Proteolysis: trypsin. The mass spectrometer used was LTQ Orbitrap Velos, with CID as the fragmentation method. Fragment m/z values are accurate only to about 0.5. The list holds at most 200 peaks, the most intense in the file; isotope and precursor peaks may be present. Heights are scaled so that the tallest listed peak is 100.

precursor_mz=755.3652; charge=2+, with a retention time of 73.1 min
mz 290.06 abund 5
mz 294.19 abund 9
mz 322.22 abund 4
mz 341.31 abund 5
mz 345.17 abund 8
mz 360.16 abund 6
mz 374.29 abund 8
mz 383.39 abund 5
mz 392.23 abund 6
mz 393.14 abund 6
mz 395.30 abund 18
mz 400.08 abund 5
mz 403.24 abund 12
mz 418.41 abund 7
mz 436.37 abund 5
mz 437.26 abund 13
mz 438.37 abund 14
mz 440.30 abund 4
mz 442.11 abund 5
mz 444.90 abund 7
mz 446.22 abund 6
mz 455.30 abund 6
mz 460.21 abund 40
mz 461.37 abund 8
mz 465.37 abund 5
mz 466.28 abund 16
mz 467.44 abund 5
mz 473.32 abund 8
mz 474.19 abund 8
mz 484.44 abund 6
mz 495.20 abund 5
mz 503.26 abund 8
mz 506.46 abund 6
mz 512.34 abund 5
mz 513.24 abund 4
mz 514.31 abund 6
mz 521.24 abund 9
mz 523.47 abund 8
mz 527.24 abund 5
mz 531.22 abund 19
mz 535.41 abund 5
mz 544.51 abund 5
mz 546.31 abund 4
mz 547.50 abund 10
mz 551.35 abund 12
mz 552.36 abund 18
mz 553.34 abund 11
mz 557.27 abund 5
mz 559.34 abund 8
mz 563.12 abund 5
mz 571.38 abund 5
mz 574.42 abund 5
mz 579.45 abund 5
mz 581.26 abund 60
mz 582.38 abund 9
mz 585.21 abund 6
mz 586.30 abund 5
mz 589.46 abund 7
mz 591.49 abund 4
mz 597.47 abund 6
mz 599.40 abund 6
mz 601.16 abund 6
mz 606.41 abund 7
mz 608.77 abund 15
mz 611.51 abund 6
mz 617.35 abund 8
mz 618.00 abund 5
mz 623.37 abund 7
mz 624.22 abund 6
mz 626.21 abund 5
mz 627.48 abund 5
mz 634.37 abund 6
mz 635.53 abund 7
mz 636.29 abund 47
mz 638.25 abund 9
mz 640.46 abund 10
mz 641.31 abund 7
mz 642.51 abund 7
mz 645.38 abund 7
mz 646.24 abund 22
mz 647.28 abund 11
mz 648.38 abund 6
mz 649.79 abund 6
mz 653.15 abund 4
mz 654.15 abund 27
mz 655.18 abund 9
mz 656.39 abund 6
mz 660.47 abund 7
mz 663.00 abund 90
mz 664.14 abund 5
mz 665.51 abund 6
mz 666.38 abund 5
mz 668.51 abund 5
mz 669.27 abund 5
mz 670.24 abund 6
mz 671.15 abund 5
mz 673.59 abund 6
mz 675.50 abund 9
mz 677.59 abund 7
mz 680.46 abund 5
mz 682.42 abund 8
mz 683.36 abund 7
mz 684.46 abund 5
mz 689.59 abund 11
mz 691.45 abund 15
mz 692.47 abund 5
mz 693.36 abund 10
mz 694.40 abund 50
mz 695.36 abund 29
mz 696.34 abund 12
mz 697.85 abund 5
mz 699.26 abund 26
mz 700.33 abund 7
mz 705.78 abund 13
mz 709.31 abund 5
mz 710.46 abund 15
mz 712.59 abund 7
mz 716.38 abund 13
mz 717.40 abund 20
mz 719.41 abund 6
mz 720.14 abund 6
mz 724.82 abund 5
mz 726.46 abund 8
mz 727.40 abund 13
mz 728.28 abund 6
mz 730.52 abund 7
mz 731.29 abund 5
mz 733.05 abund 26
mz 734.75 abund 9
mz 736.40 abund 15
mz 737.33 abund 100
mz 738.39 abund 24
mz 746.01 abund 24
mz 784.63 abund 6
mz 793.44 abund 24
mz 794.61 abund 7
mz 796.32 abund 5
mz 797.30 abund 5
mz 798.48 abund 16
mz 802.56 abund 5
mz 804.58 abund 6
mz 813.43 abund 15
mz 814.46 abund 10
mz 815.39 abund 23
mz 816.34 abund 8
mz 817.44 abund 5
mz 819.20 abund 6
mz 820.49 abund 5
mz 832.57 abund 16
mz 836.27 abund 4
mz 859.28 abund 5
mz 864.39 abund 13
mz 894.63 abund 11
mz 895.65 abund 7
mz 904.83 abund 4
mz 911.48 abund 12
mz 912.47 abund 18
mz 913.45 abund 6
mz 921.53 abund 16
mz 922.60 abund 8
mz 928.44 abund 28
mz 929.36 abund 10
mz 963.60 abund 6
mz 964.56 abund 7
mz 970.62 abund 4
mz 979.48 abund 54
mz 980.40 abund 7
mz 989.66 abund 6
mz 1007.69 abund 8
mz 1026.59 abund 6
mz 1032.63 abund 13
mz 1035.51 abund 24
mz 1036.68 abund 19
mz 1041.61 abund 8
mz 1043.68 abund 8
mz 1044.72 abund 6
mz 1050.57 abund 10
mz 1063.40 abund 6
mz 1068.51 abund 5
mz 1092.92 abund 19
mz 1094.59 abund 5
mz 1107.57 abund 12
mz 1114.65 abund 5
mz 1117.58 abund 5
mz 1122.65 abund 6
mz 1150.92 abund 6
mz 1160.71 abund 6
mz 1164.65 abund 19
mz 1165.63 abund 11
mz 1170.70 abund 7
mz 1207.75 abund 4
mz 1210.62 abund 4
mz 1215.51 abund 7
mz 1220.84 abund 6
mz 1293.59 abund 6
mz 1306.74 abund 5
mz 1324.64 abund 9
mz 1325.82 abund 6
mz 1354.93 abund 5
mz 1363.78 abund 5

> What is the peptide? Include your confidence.
MASQIFDASVGPMR [99%]

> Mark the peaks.
b3 290.06, y3 403.24, y4 460.21, y4 13C 461.37, a5 503.26, b5-NH3 514.31, b5 531.22, y5 559.34, y6 646.24, y6 13C 647.28, y7 717.40, b7 793.44, b7 13C 794.61, y8-NH3 815.39, y8-NH3 13C 816.34, b8 864.39, y9 979.48, y9 13C 980.40, b10 1050.57, b11 1107.57

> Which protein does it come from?
SsnA protein (ssnA, Q1CYT7), residues 336 to 349.